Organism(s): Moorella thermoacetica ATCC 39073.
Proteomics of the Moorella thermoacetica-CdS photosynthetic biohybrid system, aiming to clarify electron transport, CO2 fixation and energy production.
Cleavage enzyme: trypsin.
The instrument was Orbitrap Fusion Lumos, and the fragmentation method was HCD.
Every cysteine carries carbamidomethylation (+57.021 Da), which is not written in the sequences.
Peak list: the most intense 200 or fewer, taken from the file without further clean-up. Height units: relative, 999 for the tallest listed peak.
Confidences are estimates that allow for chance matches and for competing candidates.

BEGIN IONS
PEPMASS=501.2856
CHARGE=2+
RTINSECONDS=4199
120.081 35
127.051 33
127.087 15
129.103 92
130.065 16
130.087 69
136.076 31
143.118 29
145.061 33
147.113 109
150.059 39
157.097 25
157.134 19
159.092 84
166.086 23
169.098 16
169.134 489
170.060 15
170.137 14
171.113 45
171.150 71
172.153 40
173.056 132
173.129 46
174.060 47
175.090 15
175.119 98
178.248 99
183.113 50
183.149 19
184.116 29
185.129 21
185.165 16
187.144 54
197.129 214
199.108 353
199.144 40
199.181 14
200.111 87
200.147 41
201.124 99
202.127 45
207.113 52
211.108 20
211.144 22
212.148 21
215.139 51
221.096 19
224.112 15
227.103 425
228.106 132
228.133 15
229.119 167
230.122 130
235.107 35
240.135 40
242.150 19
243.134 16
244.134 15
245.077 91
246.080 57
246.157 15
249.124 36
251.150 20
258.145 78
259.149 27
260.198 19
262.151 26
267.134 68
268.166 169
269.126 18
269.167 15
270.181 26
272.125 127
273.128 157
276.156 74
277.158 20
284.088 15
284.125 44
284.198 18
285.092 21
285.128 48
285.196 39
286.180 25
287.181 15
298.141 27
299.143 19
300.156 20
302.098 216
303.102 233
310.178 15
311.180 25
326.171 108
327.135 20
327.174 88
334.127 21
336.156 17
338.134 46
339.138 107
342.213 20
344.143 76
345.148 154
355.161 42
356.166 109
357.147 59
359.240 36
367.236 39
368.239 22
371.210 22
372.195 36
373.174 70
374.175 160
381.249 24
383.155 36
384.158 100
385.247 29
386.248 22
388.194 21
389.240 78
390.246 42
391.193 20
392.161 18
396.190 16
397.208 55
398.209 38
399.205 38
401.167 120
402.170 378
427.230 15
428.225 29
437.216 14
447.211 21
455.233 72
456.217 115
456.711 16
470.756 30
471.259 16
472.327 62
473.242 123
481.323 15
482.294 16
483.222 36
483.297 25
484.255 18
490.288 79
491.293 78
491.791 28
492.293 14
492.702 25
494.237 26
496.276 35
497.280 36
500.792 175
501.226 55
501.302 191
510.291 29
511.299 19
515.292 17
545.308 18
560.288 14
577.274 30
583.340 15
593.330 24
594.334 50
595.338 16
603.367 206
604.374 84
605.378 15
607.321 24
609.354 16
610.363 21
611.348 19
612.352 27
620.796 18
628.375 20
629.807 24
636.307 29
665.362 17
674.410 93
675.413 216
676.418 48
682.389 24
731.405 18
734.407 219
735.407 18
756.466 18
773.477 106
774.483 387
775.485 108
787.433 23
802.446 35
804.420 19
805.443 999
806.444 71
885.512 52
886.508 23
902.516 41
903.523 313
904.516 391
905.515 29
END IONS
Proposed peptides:
#1 PVAMMLLAR, secure
PTMs: none
Elemental formula: C44H80N12O10S2
Calculated mass: 1000.5562 Da
Mass error: +0.5 ppm
Intensity explained: 24%
Cleavages seen: 8 of 8
Measured neutral mass: 1000.557 Da
Ion assignments:
175.119 → y1
246.157 → y2
359.240 → y3
472.327 → y4
603.367 → y5
734.407 → y6
805.443 → y7
904.516 → y8
197.129 → b2
268.166 → b3
399.205 → b4
342.213 → y3-NH3
169.134 → a2
371.210 → a4
334.127 → int AMM
447.211 → int AMML
170.137 → a2 isotope
269.167 → b3 isotope
604.374 → y5 isotope
605.378 → y5 2nd isotope
735.407 → y6 isotope
806.444 → y7 isotope
905.515 → y8 isotope